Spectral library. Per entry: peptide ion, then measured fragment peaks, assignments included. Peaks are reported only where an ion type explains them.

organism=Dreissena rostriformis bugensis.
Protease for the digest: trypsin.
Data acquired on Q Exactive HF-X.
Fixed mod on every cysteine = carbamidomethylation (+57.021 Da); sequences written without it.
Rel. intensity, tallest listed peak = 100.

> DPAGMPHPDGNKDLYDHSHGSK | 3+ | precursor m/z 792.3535
<pre>
Masse 110.07, Int. 22 "H immonium"
Masse 129.10, Int. 41 "y1-18"
Masse 136.08, Int. 16 "Y immonium"
Masse 147.11, Int. 20 "y1"
Masse 185.09, Int. 52 "a2"
Masse 207.12, Int. 30 "int. PH-28"
Masse 213.09, Int. 43 "b2"
Masse 226.12, Int. 34 "int. PAG"
Masse 235.12, Int. 93 "int. PH"
Masse 266.11, Int. 25 "b3-18"
Masse 284.12, Int. 32 "b3"
Masse 291.17, Int. 32 "y3"
Masse 341.15, Int. 85 "b4"
Masse 357.16, Int. 15 "int. PAGM"
Masse 428.22, Int. 22 "y4"
Masse 447.20, Int. 16 "int. PHPD"
Masse 472.19, Int. 33 "b5"
Masse 515.26, Int. 20 "y5"
Masse 522.25, Int. 16 "y9^2"
Masse 591.27, Int. 16 "int. PAGMPH"
Masse 609.27, Int. 15 "b12^2"
Masse 652.32, Int. 62 "y6"
Masse 697.98, Int. 13 "y19^3"
Masse 729.34, Int. 15 "y13^2"
Masse 754.01, Int. 21 "y21^3"
Masse 754.34, Int. 40 "y21^3 M+1"
Masse 767.33, Int. 37 "y7"
Masse 826.38, Int. 24 "y15-18^2"
Masse 835.38, Int. 100 "y15^2"
Masse 903.91, Int. 23 "y16^2"
Masse 930.40, Int. 30 "y8"
Masse 943.43, Int. 26 "y17-18^2"
Masse 952.44, Int. 68 "y17^2"
Masse 1043.48, Int. 25 "y9"
Masse 1046.47, Int. 41 "y19^2"
Masse 1081.98, Int. 36 "y20^2"
Masse 1121.49, Int. 20 "y21-18^2"
Masse 1158.51, Int. 24 "y10"
Masse 1457.68, Int. 16 "y13"
Masse 1669.74, Int. 27 "y15"
</pre>
Match confidence: 0.99

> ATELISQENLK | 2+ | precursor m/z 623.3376
<pre>
Masse 101.07, Int. 15 "Q immonium"
Masse 102.06, Int. 27 "E immonium"
Masse 129.10, Int. 99 "y1-18"
Masse 130.09, Int. 17 "y1-17"
Masse 145.10, Int. 20 "a2"
Masse 147.11, Int. 34 "y1"
Masse 155.08, Int. 72 "b2-18"
Masse 173.09, Int. 27 "b2"
Masse 260.20, Int. 16 "y2"
Masse 284.12, Int. 72 "b3-18"
Masse 302.13, Int. 44 "b3"
Masse 374.24, Int. 15 "y3"
Masse 397.21, Int. 12 "b4-18"
Masse 415.22, Int. 23 "b4"
Masse 459.18, Int. 11 "int. SQEN"
Masse 503.28, Int. 15 "y4"
Masse 614.32, Int. 18 "y5-17"
Masse 701.34, Int. 11 "y6-17"
Masse 718.37, Int. 100 "y6"
Masse 831.46, Int. 62 "y7"
Masse 944.55, Int. 27 "y8"
Masse 1073.58, Int. 11 "y9"
</pre>
Match confidence: 0.99